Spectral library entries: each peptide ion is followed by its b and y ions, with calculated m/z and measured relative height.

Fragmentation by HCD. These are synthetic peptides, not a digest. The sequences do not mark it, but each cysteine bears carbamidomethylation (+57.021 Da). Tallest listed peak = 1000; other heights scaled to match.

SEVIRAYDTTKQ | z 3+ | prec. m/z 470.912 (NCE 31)
147.076   430 = y1
217.082   1000 = b2
275.171   350 = y2
316.150   80 = b3
376.219   90 = y3
477.267   100 = y4
491.751   110 = y8^2
548.293   450 = y9^2
592.294   90 = y5
597.828   890 = y10^2
656.373   70 = b6
662.349   120 = y11^2
819.436   190 = b7

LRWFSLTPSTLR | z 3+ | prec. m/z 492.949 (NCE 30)
175.119   50 = y1
270.192   20 = b2
287.171   400 = y5^2
288.203   20 = y2
302.174   10 = b4^2
337.695   40 = y6^2
345.690   20 = b5^2
389.251   60 = y3
452.756   70 = b7^2
476.283   240 = y4
573.336   1000 = y5
603.340   40 = b4
674.383   110 = y6
690.372   190 = b5
787.467   20 = y7
803.456   260 = b6
904.504   90 = b7

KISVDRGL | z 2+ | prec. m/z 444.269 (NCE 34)
132.102   50 = y1
242.186   60 = b2
345.224   110 = y3
460.251   50 = y4
543.314   10 = b5
559.320   70 = y5
646.352   1000 = y6
759.436   370 = y7

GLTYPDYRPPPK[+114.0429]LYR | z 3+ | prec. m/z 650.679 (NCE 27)
171.113   50 = b2
272.160   90 = b3
492.785   10 = y7^2
652.367   280 = y9^2
709.881   50 = y10^2
758.407   1000 = y11^2
839.939   210 = y12^2
890.462   330 = y13^2
984.562   30 = y7

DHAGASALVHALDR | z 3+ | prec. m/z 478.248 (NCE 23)
175.119   100 = y1
253.093   600 = b2
290.146   20 = y2
306.167   380 = y5^2
324.130   220 = b3
355.701   100 = y6^2
362.175   30 = b8^2
381.152   20 = b4
403.230   90 = y3
411.709   20 = b9^2
412.243   30 = y7^2
447.761   30 = y8^2
452.189   30 = b5
474.267   310 = y4
480.238   220 = b10^2
491.277   90 = y9^2
515.757   70 = b11^2
526.796   50 = y10^2
539.221   20 = b6
555.307   540 = y11^2
572.299   20 = b12^2
590.825   1000 = y12^2
610.258   100 = b7
611.326   350 = y5
629.812   70 = b13^2
710.394   110 = y6
723.342   190 = b8
822.410   130 = b9
894.516   10 = y8

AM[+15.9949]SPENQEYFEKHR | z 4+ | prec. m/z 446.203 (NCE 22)
175.119   70 = y1
219.080   220 = b2
285.161   20 = y4^2
293.821   30 = y6^3
306.112   280 = b3
312.178   120 = y2
358.696   310 = y5^2
379.521   80 = y8^3
403.165   200 = b4
417.535   130 = y9^3
440.227   950 = y6^2
492.900   80 = y11^3
504.749   1000 = y7^2
521.911   150 = y12^3
532.207   380 = b5
568.778   480 = y8^2
625.799   550 = y9^2
646.250   90 = b6
690.321   30 = y10^2
716.384   70 = y5
738.847   30 = y11^2
774.309   30 = b7
879.447   30 = y6